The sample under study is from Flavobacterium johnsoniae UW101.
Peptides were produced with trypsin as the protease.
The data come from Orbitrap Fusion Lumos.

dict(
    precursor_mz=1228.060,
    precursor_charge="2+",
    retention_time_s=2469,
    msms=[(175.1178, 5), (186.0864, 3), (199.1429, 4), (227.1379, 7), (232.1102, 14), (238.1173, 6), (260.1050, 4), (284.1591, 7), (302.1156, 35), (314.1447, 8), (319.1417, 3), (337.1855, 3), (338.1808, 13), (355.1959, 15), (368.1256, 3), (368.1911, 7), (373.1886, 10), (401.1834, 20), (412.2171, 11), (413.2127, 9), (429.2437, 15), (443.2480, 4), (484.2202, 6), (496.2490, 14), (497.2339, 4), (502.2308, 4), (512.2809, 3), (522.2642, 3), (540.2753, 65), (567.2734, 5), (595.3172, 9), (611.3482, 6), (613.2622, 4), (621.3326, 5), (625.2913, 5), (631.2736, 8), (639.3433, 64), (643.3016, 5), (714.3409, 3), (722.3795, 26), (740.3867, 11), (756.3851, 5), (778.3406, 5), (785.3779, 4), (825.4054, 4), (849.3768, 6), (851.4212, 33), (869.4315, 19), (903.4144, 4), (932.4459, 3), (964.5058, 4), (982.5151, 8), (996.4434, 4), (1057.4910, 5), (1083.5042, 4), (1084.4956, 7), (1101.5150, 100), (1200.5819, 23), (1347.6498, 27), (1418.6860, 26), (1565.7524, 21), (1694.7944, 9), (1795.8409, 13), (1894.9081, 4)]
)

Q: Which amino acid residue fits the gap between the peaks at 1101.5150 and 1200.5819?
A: The two peaks differ by 99.0669; this matches valine (V), residue mass 99.0684.

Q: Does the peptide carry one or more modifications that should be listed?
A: Yes, this peptide has carbamidomethylation on C1 and oxidation on M5.

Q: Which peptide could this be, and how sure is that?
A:
#1 C(cam)VPGM(ox)VTEFAFVPTYTTAEYR - very likely
#2 C(cam)VP(ox)GMVTEFAFVPTYTTAEYR - long shot
These differ only in where the modification sits.

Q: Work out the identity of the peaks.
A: y9 = 1101.5150, int(PGM(ox)) = 302.1156, y11 = 1347.6498, y12 = 1418.6860, y10 = 1200.5819, y13 = 1565.7524, int(VPGM(ox)) = 401.1834, a2 = 232.1102, y2 = 338.1808, y15 = 1795.8409, y14 = 1694.7944, int(PGM(ox)VTE) = 631.2736, y9-NH3 = 1084.4956, y1 = 175.1178, y9-H2O = 1083.5042, int(PGM(ox)VT) = 502.2308, y16 = 1894.9081, y7 = 903.4144, b2 = 260.1050

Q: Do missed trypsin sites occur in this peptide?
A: No missed cleavages.

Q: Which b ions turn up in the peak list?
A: b2.

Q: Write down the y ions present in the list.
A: y1, y2, y7, y9, y10, y11, y12, y13, y14, y15 and y16.